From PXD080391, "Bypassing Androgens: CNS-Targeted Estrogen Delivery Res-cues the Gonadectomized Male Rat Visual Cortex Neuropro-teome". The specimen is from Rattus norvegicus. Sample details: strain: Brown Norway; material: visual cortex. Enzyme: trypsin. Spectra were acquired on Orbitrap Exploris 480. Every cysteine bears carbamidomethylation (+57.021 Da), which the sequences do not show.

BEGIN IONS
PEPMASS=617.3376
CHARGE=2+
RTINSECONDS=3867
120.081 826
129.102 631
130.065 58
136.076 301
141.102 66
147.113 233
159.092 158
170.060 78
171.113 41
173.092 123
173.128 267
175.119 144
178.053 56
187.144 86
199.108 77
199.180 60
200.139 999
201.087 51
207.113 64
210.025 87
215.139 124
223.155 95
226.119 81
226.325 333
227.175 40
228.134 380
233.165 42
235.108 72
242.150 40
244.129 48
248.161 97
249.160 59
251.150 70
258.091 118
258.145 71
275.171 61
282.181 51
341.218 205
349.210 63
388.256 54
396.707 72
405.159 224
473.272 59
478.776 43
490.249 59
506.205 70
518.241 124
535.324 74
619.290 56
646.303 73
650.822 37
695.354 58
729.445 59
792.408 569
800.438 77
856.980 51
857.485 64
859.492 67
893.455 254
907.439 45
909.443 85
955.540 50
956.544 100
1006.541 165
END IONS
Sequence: NLLTPCFIQK [0.99]
Elemental formula: C56H92N14O15S | Mass error: +1.6 ppm | Cleavages seen: 8 of 9 | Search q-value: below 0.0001 | Neutral mass: 1232.661 Da | Order not shown by the fragments: N1-L2
Peak identities:
  120.08 Imm-F
  129.10 y1-H2O
  147.11 y1
  171.11 int TP-CO
  187.14 int LT-CO
  199.11 int TP
  199.18 int LL-CO
  200.14 a2
  215.14 int LT
  227.18 int LL
  228.13 b2
  242.15 int IQ
  258.09 int PC
  258.15 y2-NH3
  275.17 y2
  341.22 b3
  388.26 y3
  396.71 y6++
  405.16 int PCF
  506.21 int TPCF
  518.24 int PCFI
  535.32 y4
  646.30 int PCFIQ
  695.35 y5
  792.41 y6
  893.46 y7
  1006.54 y8